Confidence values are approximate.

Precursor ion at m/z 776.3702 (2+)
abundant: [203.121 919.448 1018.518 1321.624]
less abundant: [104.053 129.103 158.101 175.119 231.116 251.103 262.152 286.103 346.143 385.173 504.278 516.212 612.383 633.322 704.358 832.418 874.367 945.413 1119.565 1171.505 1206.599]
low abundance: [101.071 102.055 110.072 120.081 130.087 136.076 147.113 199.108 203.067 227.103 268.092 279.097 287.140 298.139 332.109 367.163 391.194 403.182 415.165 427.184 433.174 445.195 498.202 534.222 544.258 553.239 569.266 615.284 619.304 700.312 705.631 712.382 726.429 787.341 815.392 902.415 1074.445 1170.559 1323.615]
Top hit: MVDSTVSQAELESR
Estimated confidence: very strong, 99%
Other contenders: none
Modifications: none
Theoretical neutral mass: 1550.7246 Da
Explained intensity: 67%
Backbone bonds with an ion: 12 of 13
Protein match: AN1-type domain-containing protein (Tb10.389.0540, Q388U9)
Location: 208-221
Organism: Trypanosoma brucei
Peaks accounted for:
ion	m/z
imm. Q	101.071
imm. E	102.055
imm. M	104.053
y_1	175.119
int. DS	203.067
a_2	203.121
b_2	231.116
y_2	262.152
b_3	346.143
y_3	391.194
int. VDST	403.182
b_4-H2O	415.165
b_4	433.174
y_4	504.278
b_5-H2O	516.212
b_5	534.222
b_6-H2O	615.284
y_5	633.322
y_6	704.358
y_7-NH3	815.392
y_7	832.418
y_8-NH3	902.415
y_8	919.448
y_9	1018.518
y_10	1119.565
y_11	1206.599
y_12	1321.624

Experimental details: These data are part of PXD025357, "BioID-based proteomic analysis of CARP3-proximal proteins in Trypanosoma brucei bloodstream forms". Source species: Trypanosoma brucei. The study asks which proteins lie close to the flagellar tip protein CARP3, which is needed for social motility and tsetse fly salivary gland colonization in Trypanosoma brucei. Conditions of this sample: material: cells; time: bloodstream form. The proteins underwent trypsin digestion. MS/MS acquired on Q Exactive. These are deconvoluted peaks, so an ion of higher charge, the precursor included, can appear at its 1+ m/z.